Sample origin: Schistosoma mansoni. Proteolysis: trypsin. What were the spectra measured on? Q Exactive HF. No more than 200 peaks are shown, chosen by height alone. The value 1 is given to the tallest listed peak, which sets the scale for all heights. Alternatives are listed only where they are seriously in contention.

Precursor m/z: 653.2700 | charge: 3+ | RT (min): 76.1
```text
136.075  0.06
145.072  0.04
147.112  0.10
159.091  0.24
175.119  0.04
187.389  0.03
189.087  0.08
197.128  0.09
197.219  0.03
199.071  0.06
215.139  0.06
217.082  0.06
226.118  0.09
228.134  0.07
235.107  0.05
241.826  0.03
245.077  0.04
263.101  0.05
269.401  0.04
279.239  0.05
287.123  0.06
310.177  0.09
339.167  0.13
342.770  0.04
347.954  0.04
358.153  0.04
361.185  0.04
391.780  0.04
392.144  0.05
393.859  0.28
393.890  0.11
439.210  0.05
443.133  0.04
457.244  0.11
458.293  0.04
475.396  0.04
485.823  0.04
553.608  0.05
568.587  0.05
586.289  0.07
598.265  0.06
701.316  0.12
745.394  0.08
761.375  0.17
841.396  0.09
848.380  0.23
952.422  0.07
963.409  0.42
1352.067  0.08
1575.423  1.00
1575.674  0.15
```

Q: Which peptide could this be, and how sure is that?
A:
1. DTDTDGSGFVDFDEFYK (confidence 99%)

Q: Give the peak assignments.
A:
m/z 136.08: imm Y
m/z 147.11: y1
m/z 189.09: a2
m/z 199.07: b2-H2O
m/z 217.08: b2
m/z 310.18: y2
m/z 392.14: int. FDE
m/z 457.24: y3
m/z 586.29: y4
m/z 701.32: y5
m/z 848.38: y6
m/z 963.41: y7

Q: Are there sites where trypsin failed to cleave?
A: Count: 0.

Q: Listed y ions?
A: y1, y2, y3, y4, y5, y6 and y7.

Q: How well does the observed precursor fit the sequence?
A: Error in ppm: -1.0 (calculated m/z 653.2707).